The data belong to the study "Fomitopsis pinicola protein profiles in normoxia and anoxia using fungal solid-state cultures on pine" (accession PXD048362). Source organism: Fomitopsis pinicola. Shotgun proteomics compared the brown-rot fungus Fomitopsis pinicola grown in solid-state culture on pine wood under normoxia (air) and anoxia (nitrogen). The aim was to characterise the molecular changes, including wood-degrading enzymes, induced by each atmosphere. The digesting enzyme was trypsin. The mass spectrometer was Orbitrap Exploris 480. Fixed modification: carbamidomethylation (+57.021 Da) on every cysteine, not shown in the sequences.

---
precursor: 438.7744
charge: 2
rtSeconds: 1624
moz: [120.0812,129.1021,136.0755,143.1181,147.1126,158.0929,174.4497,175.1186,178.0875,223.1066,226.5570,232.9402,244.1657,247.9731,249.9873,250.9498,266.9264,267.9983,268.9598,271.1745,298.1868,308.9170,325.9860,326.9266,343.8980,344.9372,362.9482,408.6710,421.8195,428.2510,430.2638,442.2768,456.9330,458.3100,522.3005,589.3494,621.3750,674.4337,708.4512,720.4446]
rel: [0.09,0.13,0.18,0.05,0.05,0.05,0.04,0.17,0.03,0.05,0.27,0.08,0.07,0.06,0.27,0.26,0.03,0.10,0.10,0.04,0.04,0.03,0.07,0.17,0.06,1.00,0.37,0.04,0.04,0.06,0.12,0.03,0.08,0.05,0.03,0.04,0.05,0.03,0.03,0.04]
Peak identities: 175.1186: y1 +R | 522.3005: y4 +SFL | 621.3750: y5 +V | 720.4446: y6 +V | 442.2768: b4 | 589.3494: b5 +F | 158.0929: y1-NH3 | 271.1745: y2-NH3 | 430.2638: p-NH3^2 | 120.0812: Imm-F
What it could be:
1) RVVSFLR - very likely, 90%
Mods: none
Calculated mass: 875.5341 Da
Precursor error: +0.1 ppm
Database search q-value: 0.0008
Protein match: EthD domain-containing protein (FOMPIDRAFT_1029776, S8FTN3)
Measured neutral mass: 875.534 Da
Residues the ladder does not order: none